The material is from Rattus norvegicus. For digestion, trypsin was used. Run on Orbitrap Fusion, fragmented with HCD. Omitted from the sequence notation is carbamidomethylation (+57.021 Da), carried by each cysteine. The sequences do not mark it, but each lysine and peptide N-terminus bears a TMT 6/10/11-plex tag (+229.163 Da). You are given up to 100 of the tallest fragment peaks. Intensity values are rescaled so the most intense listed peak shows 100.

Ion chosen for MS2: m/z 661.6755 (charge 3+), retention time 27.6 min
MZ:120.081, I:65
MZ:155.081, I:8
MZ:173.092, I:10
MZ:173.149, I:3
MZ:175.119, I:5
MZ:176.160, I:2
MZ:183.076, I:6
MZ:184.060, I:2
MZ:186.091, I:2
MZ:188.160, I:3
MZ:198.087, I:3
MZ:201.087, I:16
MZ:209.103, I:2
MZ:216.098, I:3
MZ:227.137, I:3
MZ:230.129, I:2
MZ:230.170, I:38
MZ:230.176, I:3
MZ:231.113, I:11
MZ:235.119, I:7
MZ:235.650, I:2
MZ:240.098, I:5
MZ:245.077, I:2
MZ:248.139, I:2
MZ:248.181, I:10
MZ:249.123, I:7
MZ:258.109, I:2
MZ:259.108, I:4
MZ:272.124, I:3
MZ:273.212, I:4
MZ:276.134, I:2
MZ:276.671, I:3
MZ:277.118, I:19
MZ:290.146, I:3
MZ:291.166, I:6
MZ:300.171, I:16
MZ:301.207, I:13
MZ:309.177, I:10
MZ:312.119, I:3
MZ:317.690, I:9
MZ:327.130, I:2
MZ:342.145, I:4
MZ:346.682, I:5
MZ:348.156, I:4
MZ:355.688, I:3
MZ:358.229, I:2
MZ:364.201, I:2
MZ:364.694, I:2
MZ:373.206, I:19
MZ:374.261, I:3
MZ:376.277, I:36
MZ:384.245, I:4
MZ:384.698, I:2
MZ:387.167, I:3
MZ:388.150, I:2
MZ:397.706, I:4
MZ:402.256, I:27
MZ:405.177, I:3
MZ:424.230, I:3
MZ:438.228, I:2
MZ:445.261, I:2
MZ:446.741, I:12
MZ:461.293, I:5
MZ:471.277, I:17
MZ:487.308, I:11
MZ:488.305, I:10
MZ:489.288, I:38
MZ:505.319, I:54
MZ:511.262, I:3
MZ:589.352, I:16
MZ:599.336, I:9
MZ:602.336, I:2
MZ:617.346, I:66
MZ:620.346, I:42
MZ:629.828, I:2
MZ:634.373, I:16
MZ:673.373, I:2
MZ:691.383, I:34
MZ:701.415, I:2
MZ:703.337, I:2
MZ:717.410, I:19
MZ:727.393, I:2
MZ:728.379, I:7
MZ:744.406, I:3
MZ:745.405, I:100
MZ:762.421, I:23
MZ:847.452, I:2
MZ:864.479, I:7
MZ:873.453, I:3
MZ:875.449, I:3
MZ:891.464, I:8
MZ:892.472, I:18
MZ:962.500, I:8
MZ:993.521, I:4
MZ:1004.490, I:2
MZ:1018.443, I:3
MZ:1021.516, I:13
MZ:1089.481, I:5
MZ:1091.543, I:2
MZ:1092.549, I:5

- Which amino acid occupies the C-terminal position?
  Residue: lysine (K).

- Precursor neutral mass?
  1982.005 Da, the result of (m/z minus 1.00728) times 3.

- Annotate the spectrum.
  376.28,y1
505.32,y2
620.35,y3
691.38,y4
762.42,y5
891.46,y6
962.50,y7
1091.54,y8
301.21,b1
402.26,b2
489.29,b3
617.35,b4
745.41,b5
892.47,b6
1021.52,b7
1092.55,b8
487.31,y2-18
602.34,y3-18
673.37,y4-18
744.41,y5-18
873.45,y6-18
384.25,b2-18
471.28,b3-18
599.34,b4-18
727.39,b5-18
728.38,b5-17
875.45,b6-17
1004.49,b7-17
273.21,a1
374.26,a2
461.29,a3
589.35,a4
717.41,a5
864.48,a6
993.52,a7
173.09,int. EA-28
183.08,int. EA-18
198.09,int. SQ-18
201.09,int. EA
216.10,int. SQ
245.08,int. DE
248.14,int. QF-28
249.12,int. FE-28
258.11,int. AAD
259.11,int. FE-18
272.12,int. AEA
276.13,int. QF
277.12,int. FE
348.16,int. FEA
387.17,int. QFE-18
405.18,int. QFE
120.08,imm. F
230.17,tag ion

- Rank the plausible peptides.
  ATSQQFEAEAADEK
Match probability: 99%

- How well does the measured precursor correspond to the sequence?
  The error is +2.4 ppm relative to the theoretical m/z of 661.6739.

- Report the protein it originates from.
  Tetratricopeptide repeat domain 33 (Ttc33, A0ABK0LRU6), residues 115 to 128.